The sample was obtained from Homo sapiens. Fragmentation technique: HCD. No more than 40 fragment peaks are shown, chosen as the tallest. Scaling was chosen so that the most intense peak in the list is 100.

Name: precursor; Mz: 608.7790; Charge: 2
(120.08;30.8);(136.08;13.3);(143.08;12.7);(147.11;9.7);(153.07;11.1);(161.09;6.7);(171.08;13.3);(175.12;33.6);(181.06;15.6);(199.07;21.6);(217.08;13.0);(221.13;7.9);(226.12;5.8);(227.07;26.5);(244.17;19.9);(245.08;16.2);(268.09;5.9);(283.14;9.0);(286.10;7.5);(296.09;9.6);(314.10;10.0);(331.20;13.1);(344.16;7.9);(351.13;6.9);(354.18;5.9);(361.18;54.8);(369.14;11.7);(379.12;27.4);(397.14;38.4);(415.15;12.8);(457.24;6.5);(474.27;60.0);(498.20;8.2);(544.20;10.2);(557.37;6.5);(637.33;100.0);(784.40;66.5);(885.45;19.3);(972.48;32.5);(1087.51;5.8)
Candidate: EDSTFYLGER
Certainty: 99%
Mods: none
Molecular formula: C53H77N13O20
Precursor error: +2.2 ppm
Share of listed intensity explained: 64%
Bonds covered: 8 of 9
Species: Homo sapiens
Observed mass: 1215.543 Da
Order not fixed by the main ion series: G8-E9
Peaks accounted for: 120.08 [imm F], 136.08 [imm Y], 175.12 [y1], 217.08 [a2], 227.07 [b2-H2O], 245.08 [b2], 314.10 [b3-H2O], 344.16 [y3-NH3], 361.18 [y3], 415.15 [b4-H2O], 457.24 [y4-NH3], 474.27 [y4], 637.33 [y5], 784.40 [y6], 885.45 [y7], 972.48 [y8], 1087.51 [y9]